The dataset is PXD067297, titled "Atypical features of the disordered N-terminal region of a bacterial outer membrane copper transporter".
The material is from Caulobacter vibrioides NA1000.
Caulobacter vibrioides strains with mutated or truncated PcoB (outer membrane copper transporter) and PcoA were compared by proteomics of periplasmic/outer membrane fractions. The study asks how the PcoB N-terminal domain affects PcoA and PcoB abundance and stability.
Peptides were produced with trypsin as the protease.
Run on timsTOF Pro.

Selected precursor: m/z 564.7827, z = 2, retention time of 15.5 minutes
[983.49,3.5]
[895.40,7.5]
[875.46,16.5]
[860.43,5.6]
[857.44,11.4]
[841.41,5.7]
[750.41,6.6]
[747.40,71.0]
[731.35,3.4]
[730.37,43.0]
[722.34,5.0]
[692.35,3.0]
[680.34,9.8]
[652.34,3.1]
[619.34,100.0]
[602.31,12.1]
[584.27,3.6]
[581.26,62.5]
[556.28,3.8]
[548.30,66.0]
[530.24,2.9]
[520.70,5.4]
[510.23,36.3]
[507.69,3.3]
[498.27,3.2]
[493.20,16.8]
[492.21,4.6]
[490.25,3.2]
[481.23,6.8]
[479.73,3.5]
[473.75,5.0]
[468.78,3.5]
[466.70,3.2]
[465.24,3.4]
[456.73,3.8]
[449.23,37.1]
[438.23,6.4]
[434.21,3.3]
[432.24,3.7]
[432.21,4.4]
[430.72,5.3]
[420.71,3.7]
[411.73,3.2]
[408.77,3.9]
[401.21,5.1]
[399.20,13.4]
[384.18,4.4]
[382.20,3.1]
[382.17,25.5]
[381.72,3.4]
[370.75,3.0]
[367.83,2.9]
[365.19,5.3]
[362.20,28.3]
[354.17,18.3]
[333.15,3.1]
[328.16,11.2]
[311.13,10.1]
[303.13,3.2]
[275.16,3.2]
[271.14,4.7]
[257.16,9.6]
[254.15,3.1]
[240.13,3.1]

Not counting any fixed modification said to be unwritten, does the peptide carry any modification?
Yes, the peptide is modified: cyclisation to pyroglutamate on the N-terminus.

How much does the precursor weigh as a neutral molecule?
M = (m/z − 1.00728) × 2 = 1127.551 Da.

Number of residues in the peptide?
Number of residues: 11.

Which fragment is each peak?
619.34 -> y6, 747.40 -> y7, 548.30 -> y5, 581.26 -> b6, 730.37 -> y7-NH3, 449.23 -> y4, 510.23 -> b5, 362.20 -> y3, 382.17 -> b4, 354.17 -> a4, 493.20 -> b5-NH3, 875.46 -> y8, 399.20 -> int AAQQ, 602.31 -> y6-NH3, 857.44 -> y8-H2O, 680.34 -> b7, 257.16 -> y2-H2O, 438.23 -> y8 2+, 365.19 -> y7-H2O 2+, 473.75 -> y9 2+, 271.14 -> int AAQ, 492.21 -> b5-H2O, 432.21 -> y4-NH3, 465.24 -> y9-NH3 2+, 303.13 -> int SSQ, 652.34 -> a7

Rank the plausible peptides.
(-17.03)-QAAQQAVSSQK, 99%

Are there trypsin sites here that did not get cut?
None present.

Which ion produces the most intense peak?
The peak at m/z 619.34 comes from y6, that is, the last 6 residues (AVSSQK), charge 1+.